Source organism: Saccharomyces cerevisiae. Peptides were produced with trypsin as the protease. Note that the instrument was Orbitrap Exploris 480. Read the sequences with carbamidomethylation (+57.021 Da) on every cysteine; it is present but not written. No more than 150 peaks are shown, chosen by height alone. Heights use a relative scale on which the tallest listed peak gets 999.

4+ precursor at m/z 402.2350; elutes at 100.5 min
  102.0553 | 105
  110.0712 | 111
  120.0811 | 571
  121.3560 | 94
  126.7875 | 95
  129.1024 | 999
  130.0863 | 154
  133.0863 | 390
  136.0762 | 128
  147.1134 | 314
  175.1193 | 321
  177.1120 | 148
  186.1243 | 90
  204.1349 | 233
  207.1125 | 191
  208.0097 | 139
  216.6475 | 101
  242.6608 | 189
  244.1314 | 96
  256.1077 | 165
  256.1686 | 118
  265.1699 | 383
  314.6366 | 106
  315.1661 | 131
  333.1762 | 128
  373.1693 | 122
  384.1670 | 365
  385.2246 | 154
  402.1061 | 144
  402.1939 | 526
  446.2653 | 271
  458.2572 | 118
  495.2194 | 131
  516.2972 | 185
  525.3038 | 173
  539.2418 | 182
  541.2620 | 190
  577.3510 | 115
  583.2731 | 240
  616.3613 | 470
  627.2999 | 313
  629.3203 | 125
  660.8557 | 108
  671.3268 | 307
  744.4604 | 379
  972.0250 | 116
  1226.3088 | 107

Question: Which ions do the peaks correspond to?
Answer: 147.1134 -> y1 +K, 204.1349 -> y2 +G, 333.1762 -> y3 +E, 446.2653 -> y4 +L, 616.3613 -> y6 +AV, 744.4604 -> y7 +K, 525.3038 -> y10++ +ASF, 458.2572 -> b4, 129.1024 -> y1-H2O, 130.0863 -> y1-NH3, 186.1243 -> y2-H2O, 315.1661 -> y3-H2O, 516.2972 -> y10-H2O++, 102.0553 -> imm. E, 120.0811 -> imm. F

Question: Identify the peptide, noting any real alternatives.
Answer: LKDTVASFKAVLEGK [0.99]

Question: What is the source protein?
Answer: ATP synthase subunit beta, mitochondrial (ATP2, P00830), residues 467 to 481.

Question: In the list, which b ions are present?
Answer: b4.

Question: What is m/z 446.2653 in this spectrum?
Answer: That's y4 at m/z 446.2653, in other words the last 4 residues (LEGK), charge 1+.

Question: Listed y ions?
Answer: y1, y2, y3, y4, y6, y7 and y10.